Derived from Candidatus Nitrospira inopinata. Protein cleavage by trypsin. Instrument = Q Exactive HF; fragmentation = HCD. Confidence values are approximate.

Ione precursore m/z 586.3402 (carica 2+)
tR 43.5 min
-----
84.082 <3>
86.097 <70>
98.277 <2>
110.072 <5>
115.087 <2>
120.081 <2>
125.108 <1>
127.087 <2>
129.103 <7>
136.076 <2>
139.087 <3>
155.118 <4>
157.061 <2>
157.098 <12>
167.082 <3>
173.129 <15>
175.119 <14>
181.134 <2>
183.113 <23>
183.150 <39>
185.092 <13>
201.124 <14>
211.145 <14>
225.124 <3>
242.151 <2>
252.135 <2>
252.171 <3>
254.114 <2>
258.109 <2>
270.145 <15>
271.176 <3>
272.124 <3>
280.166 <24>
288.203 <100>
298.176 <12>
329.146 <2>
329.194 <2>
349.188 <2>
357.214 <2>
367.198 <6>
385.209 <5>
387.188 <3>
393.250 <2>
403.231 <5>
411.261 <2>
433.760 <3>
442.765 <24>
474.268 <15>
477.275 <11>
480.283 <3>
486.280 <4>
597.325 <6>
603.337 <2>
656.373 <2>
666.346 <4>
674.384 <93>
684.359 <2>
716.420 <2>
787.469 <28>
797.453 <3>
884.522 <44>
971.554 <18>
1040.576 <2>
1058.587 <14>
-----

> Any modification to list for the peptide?
No modification to report.

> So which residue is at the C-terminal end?
R, arginine.

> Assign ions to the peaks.
| m/z | ion |
|---|---|
| 175.119 | y1 +R |
| 288.203 | y2 +I |
| 403.231 | y3 +D |
| 474.268 | y4 +A |
| 674.384 | y6 +SL |
| 787.469 | y7 +I |
| 884.522 | y8 +P |
| 442.765 | y8(2+) |
| 971.554 | y9 +S |
| 486.280 | y9(2+) |
| 1058.587 | y10 +S |
| 201.124 | b2 +LS |
| 385.209 | b4 +SP |
| 271.176 | y2-NH3 |
| 656.373 | y6-H2O |
| 433.760 | y8-H2O(2+) |
| 477.275 | y9-H2O(2+) |
| 1040.576 | y10-H2O |
| 183.113 | b2-H2O |
| 270.145 | b3-H2O |
| 367.198 | b4-H2O |
| 480.283 | b5-H2O |
| 173.129 | a2 |
| 357.214 | a4 |
| 157.098 | internal-SP-CO |
| 167.082 | internal-SP-H2O |
| 183.150 | internal-PI-CO |
| 185.092 | internal-SP |
| 211.145 | internal-PI |
| 254.114 | internal-SSP-H2O |
| 272.124 | internal-SSP |
| 280.166 | internal-SPI-H2O |
| 298.176 | internal-SPI |
| 387.188 | internal-SLAD |
| 411.261 | internal-PISL |
| 597.325 | internal-PISLAD |
| 86.097 | imm. L/I |

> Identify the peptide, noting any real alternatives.
1. LSSPISLADIR 0.99

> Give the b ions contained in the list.
b2 and b4.

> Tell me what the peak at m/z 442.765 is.
You are looking at y8(2+) at m/z 442.765, which corresponds to the last 8 residues (PISLADIR), charge 2+.